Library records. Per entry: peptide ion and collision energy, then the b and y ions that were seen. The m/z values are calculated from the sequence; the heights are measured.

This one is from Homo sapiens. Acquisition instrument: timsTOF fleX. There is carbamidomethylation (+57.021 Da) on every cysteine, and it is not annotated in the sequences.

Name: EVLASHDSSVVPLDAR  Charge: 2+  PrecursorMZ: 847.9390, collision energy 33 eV
```text
246.156: 559 <y2+>
342.202: 385 <b3+>
413.239: 183 <b4+>
500.271: 578 <b5+>
571.320: 394 <y5+>
637.330: 871 <b6+>
670.388: 302 <y6+>
769.457: 999 <y7+>
856.489: 183 <y8+>
943.521: 412 <y9+>
1025.490: 504 <b10+>
1124.558: 513 <b11+>
1449.722: 247 <b14+>
```

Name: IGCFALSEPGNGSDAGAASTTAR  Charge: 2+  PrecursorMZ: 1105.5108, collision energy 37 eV
```text
535.283: 559 <y5+>
549.249: 999 <b5+>
606.321: 963 <y6+>
878.408: 535 <b8+>
1064.497: 488 <y12+>
1332.614: 274 <y15+>
1461.656: 559 <y16+>
```

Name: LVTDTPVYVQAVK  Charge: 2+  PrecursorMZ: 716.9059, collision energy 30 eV
```text
213.160: 520 <b2+>
246.181: 436 <y2+>
314.207: 408 <b3+>
429.234: 563 <b4+>
445.277: 492 <y4+>
530.282: 999 <b5+>
544.345: 232 <y5+>
627.335: 225 <b6+>
707.409: 338 <y6+>
726.403: 225 <b7+>
806.477: 450 <y7+>
889.467: 246 <b8+>
903.530: 985 <y8+>
988.535: 331 <b9+>
1004.578: 450 <y9+>
1116.594: 274 <b10+>
1119.604: 267 <y10+>
1187.631: 317 <b11+>
1220.652: 689 <y11+>
```

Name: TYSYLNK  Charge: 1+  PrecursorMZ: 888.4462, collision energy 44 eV
```text
261.156: 719 <y2+>
352.150: 226 <b3+>
374.240: 247 <y3+>
624.335: 999 <y5+>
628.298: 612 <b5+>
742.341: 838 <b6+>
787.398: 569 <y6+>
```

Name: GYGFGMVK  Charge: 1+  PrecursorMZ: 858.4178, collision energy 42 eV
```text
377.222: 987 <y3+>
434.243: 749 <y4+>
482.203: 880 <b5+>
581.312: 939 <y5+>
613.244: 999 <b6+>
638.333: 785 <y6+>
712.312: 999 <b7+>
```

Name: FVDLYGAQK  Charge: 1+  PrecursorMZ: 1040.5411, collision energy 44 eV
```text
362.171: 659 <b3+>
403.230: 999 <y4+>
475.255: 258 <b4+>
638.318: 360 <b5+>
679.377: 381 <y6+>
766.377: 721 <b7+>
794.404: 762 <y7+>
894.436: 494 <b8+>
```

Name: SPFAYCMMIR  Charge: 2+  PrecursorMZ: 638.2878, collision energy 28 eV
```text
288.203: 324 <y2+>
332.160: 271 <b3+>
403.198: 999 <b4+>
419.243: 404 <y3+>
550.284: 536 <y4+>
566.261: 304 <b5+>
710.315: 324 <y5+>
873.378: 529 <y6+>
944.415: 569 <y7+>
988.373: 443 <b8+>
1091.484: 589 <y8+>
1101.457: 278 <b9+>
```

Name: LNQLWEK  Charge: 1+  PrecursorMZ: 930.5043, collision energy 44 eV
```text
462.235: 999 <y3+>
469.277: 409 <b4+>
575.319: 545 <y4+>
655.356: 893 <b5+>
703.377: 439 <y5+>
784.399: 681 <b6+>
817.420: 757 <y6+>
```

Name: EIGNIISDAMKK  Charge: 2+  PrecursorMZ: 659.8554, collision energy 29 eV
```text
406.248: 647 <y3+>
414.198: 685 <b4+>
477.285: 809 <y4+>
640.366: 599 <b6+>
679.344: 609 <y6+>
792.428: 676 <y7+>
842.425: 723 <b8+>
905.512: 485 <y8+>
1019.555: 999 <y9+>
1044.503: 380 <b10+>
1076.577: 371 <y10+>
```

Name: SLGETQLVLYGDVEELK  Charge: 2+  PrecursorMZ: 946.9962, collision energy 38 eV
```text
387.187: 528 <b4+>
389.239: 424 <y3+>
488.235: 85 <b5+>
518.282: 500 <y4+>
616.294: 631 <b6+>
617.350: 519 <y5+>
729.378: 349 <b7+>
732.377: 801 <y6+>
789.399: 999 <y7+>
828.446: 500 <b8+>
941.530: 811 <b9+>
952.462: 565 <y8+>
1065.546: 858 <y9+>
1104.594: 537 <b10+>
1161.615: 575 <b11+>
1164.615: 415 <y10+>
1277.699: 396 <y11+>
1405.757: 377 <y12+>
1633.796: 368 <b15+>
```

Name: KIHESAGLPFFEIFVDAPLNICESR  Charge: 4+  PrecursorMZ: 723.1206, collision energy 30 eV
```text
262.151: 693 <y2+>
551.224: 999 <y4+>
664.308: 224 <y5+>
678.851: 826 <b12++>
735.393: 856 <b13++>
778.351: 235 <y6+>
808.927: 856 <b14++>
951.493: 877 <b17++>
988.488: 714 <y8+>
1059.525: 92 <y9+>
1174.552: 418 <y10+>
```

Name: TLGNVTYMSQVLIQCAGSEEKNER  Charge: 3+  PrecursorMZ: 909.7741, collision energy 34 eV
```text
386.203: 628 <b4+>
485.272: 239 <b5+>
586.320: 433 <b6+>
590.257: 460 <y10++>
749.383: 690 <b7+>
804.385: 433 <y6+>
816.904: 477 <y14++>
891.417: 663 <y7+>
924.449: 928 <y16++>
948.438: 469 <y8+>
967.455: 539 <b9+>
989.970: 327 <y17++>
1071.501: 919 <y18++>
1122.025: 999 <y19++>
1171.559: 416 <y20++>
1179.506: 221 <y10+>
1194.582: 88 <b11+>
1228.581: 221 <y21++>
1257.092: 663 <y22++>
```